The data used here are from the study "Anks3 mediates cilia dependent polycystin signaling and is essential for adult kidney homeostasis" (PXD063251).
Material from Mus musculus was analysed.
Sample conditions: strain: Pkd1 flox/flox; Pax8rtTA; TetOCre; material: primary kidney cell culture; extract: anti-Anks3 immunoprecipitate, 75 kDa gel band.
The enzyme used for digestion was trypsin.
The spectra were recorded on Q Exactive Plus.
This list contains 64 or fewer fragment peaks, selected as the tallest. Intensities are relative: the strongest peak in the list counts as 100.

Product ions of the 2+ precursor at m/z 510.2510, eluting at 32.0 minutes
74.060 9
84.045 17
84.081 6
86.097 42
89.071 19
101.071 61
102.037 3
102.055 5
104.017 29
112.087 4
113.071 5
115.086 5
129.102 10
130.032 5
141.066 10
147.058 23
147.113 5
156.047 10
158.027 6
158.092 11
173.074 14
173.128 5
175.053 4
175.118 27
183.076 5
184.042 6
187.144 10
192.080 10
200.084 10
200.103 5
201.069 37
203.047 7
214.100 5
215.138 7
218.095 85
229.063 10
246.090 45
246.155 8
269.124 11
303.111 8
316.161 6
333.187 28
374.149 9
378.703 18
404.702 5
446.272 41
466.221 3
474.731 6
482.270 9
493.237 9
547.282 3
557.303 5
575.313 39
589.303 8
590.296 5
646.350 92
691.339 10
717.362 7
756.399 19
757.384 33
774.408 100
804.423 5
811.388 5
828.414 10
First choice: AC(pam)QAELSAR
Assignment confidence: probable
Calculated mass: 1018.4866 Da; Precursor mass error: +0.9 ppm; Matched intensity: 66%; Backbone bonds with an ion: 8 of 8; Species: Mus musculus; Precursor neutral mass: 1018.487 Da
Peaks accounted for: 84.045 is immonium E-H2O, 86.097 is immonium L/I, 101.071 is immonium Q, 102.055 is immonium E, 112.087 is immonium R-NH3, 158.092 is y1-NH3+, 175.118 is y1+, 200.103 is int. QA, 218.095 is a2+, 246.090 is b2+, 246.155 is y2+, 303.111 is int. C(pam)Q, 316.161 is y3-NH3+, 333.187 is y3+, 374.149 is b3+, 378.703 is y7-H2O++, 446.272 is y4+, 466.221 is y8-NH3++, 474.731 is y8++, 557.303 is y5-H2O+, 575.313 is y5+, 646.350 is y6+, 756.399 is y7-H2O+, 757.384 is y7-NH3+, 774.408 is y7+